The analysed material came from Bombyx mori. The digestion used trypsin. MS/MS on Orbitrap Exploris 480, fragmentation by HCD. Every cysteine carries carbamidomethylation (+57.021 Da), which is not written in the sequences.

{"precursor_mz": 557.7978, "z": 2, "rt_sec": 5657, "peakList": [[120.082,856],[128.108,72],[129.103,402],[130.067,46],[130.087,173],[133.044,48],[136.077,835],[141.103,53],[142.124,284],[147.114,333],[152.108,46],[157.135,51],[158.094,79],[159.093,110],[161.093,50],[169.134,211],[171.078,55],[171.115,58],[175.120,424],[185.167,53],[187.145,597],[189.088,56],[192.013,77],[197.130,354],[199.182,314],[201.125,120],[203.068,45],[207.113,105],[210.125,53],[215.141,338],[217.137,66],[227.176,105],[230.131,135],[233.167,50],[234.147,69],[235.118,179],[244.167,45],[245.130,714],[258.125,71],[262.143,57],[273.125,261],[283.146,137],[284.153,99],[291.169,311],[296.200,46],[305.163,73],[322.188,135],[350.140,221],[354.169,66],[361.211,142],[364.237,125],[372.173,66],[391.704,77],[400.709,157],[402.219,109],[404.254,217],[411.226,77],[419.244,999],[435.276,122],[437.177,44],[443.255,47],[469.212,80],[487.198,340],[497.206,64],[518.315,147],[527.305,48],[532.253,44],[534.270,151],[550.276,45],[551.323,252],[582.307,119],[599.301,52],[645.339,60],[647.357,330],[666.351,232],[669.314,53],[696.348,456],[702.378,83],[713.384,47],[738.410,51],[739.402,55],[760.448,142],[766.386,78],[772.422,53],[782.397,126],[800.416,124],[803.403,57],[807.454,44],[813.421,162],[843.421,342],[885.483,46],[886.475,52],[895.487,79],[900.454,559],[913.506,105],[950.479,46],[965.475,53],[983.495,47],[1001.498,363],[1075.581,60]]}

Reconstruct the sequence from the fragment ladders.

At charge 2+, a precursor m/z of 557.7978 gives a neutral mass of 1113.581 Da.

Starting from water plus a proton (19.018), the y series reads from the C-terminus:
y1 147.114: +128.096 = K
y2 234.147: +87.033 = S
y3 291.169: +57.022 = G
y4 404.254: +113.085 = L/I
y5 551.323: +147.069 = F
y6 666.351: +115.028 = D
y7 813.421: +147.070 = F
y8 900.454: +87.033 = S
y9 1001.498: +101.044 = T
Interval from the last y ion to the full peptide (MH+): 113.09 = L/I

For the matched peptide, ITSFDFLGSK, the calculated mass is 1113.571 Da. The masses do not tell L from I, so that choice is not read from the ladders.

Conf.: 0.99
Fragment annotation:
147.11,y1
234.15,y2
291.17,y3
404.25,y4
551.32,y5
666.35,y6
813.42,y7
900.45,y8
1001.50,y9
215.14,b2
129.10,y1-18
130.09,y1-17
983.50,y9-18
197.13,b2-18
187.15,a2
350.14,int SFD
497.21,int SFDF
120.08,Imm-F